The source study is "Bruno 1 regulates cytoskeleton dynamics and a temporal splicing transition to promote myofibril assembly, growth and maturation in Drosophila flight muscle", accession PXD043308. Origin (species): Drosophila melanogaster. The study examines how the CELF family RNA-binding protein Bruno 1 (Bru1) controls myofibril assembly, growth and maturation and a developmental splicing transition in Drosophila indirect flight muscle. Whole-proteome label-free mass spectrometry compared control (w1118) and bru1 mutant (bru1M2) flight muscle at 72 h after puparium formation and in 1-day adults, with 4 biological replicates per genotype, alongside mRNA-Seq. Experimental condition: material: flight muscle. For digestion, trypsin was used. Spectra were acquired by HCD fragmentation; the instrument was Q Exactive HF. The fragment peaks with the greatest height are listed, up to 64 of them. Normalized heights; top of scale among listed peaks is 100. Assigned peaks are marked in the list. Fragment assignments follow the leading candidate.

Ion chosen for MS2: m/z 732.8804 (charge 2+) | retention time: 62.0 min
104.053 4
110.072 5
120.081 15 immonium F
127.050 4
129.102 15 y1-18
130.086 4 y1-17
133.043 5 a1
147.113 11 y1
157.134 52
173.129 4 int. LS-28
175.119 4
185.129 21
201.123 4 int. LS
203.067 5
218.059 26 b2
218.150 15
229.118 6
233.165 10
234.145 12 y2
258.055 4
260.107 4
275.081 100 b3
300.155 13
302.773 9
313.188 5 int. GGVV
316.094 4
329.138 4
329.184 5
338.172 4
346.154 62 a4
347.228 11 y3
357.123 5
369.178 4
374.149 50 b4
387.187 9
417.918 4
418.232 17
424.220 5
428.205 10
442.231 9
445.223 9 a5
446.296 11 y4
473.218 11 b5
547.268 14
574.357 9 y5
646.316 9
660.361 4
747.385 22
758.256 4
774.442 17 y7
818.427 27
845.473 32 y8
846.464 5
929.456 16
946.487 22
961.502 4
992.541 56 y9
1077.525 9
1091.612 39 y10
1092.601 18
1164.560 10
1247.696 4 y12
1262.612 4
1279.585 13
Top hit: C[Carbamidomethyl]GGVVFAAEQVLSK (99%)
Modifications: carbamidomethylation on C1 | Chemical formula: C64H105N17O20S | Theoretical neutral mass: 1463.7443 Da | Mass error: +1.4 ppm | Explained intensity: 55% | Backbone bonds with an ion: 11 of 13 | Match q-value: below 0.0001 | From protein: Muscle LIM protein 60A (Mlp60A, B7YZP9) | Protein positions: 216-229 | Measured neutral mass: 1463.746 Da
Likely interfering peptide: ALDSMQASLEAEAK [z=2] - b2 185.13, y2 218.15, b3 300.16, b4 387.19, y4 418.23, y5 547.27, y6 660.36, y7 747.39, y8 818.43, y9 946.49, y10 1077.53, y11 1164.56, y12 1279.59